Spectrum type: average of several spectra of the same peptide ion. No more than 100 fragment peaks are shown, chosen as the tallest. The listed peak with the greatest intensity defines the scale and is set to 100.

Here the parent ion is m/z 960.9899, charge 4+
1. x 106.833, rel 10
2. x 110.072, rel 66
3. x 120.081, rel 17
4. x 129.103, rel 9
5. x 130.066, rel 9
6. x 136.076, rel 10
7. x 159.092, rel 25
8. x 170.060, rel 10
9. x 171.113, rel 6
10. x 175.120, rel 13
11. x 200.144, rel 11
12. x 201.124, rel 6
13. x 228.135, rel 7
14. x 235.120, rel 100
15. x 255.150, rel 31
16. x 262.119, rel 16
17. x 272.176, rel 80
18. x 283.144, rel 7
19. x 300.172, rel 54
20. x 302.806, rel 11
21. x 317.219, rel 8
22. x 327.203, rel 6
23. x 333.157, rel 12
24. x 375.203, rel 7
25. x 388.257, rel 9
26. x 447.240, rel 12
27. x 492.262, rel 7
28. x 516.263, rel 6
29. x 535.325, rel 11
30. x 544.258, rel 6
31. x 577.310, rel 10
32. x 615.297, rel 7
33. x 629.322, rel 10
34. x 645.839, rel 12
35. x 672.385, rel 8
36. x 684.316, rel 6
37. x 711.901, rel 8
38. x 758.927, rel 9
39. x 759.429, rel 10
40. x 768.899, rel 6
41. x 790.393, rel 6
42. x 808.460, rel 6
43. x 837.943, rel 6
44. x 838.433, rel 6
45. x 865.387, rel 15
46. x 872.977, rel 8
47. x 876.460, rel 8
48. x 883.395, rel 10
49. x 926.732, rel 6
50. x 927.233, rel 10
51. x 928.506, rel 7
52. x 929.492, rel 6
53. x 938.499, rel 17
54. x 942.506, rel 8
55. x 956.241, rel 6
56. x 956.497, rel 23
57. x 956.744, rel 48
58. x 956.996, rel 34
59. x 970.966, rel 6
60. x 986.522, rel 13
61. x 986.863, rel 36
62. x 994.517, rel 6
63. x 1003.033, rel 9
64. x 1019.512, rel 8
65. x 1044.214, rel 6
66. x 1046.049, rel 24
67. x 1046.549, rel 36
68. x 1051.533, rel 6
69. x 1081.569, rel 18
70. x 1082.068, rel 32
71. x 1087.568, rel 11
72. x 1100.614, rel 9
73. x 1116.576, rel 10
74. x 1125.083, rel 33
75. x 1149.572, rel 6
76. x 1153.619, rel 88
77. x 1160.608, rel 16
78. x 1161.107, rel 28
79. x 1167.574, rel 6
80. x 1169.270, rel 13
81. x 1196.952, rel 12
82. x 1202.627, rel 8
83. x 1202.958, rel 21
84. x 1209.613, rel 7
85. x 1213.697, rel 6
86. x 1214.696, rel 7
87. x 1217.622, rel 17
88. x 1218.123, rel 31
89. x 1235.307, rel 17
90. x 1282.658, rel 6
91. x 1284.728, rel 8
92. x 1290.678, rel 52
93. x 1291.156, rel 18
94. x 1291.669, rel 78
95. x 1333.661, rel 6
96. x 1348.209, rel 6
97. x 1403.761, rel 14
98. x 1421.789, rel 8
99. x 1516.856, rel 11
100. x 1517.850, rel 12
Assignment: HPTFVEGDIRN[+0.9840]EALMTEILHDHAIDTVIHFAGLK
Assignment confidence: 90%
Modifications: deamidation on N11; Calculated mass: 3839.9305 Da; Protein: UDP-glucose 4-epimerase (galE, P09147); Position in protein: 51-84; Organism: Escherichia coli; Order taken from the database: F4-E6, G7-D8, I9-D21, D25-V27, G32-K34
Peak assignments: [(235.120, "b2"), (110.072, "H immonium"), (956.744, "precursor-17^4"), (986.863, "y26^3"), (956.996, "precursor-17^4 iso1"), (956.497, "precursor-18^4"), (1202.958, "y32^3"), (1235.307, "y33^3"), (120.081, "F immonium"), (865.387, "b8-18"), (1169.270, "y31^3"), (535.325, "y5"), (883.395, "b8"), (129.103, "y1-18"), (388.257, "y4"), (1100.614, "y10"), (672.385, "y6"), (1421.789, "y13"), (1284.728, "y12"), (1019.512, "b27^3"), (317.219, "y3"), (1214.696, "y11 iso1"), (1213.697, "y11"), (926.732, "y33^4"), (1044.214, "y28^3")]

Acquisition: The sample was obtained from Escherichia coli. Fragmentation was carried out by HCD.